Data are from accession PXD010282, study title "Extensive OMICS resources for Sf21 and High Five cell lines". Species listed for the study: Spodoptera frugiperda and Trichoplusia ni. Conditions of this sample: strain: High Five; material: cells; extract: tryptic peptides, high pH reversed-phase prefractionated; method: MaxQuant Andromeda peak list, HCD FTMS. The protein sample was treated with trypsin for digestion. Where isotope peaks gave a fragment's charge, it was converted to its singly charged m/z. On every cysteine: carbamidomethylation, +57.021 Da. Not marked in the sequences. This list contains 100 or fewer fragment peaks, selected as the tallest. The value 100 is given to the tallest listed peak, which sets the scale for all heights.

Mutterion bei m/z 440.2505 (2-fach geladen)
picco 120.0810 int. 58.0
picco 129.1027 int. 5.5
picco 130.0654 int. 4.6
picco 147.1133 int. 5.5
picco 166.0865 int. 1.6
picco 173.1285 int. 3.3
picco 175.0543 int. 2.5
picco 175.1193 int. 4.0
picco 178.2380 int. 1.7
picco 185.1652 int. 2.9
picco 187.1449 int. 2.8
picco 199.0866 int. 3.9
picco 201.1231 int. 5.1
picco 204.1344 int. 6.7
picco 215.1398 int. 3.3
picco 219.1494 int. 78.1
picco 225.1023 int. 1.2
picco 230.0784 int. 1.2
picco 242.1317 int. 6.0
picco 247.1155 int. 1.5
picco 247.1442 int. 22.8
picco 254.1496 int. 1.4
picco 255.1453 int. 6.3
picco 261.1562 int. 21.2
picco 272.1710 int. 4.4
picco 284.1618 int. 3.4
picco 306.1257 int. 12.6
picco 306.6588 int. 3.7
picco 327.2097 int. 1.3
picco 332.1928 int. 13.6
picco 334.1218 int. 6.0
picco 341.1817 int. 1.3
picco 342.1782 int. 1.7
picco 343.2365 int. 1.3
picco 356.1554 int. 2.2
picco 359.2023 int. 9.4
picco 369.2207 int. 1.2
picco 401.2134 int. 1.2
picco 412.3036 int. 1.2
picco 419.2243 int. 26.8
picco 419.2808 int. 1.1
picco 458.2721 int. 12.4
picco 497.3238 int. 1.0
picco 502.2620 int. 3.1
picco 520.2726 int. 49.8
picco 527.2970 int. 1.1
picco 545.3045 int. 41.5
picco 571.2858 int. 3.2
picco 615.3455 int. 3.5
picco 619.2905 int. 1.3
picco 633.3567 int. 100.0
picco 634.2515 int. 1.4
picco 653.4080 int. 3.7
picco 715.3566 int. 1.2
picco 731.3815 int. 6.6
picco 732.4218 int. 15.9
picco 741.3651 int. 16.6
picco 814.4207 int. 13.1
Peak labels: {"147.1133": "y1+", "204.1344": "y2+", "261.1562": "y3+", "332.1928": "y4+", "419.2243": "y5+", "520.2726": "y6+", "633.3567": "y7+", "732.4218": "y8+", "247.1442": "b2+", "129.1027": "y1-H2O+", "401.2134": "y5-H2O+", "502.2620": "y6-H2O+", "615.3455": "y7-H2O+", "219.1494": "a2+", "187.1449": "internal IT-CO", "215.1398": "internal IT", "120.0810": "Imm-F"}
Peptide matches: {"FVITSAGGK": 0.99}
Modified residues: none
Elemental formula: C40H66N10O12
Precursor neutral mass: 878.486 Da
Residues whose order the peaks leave open: none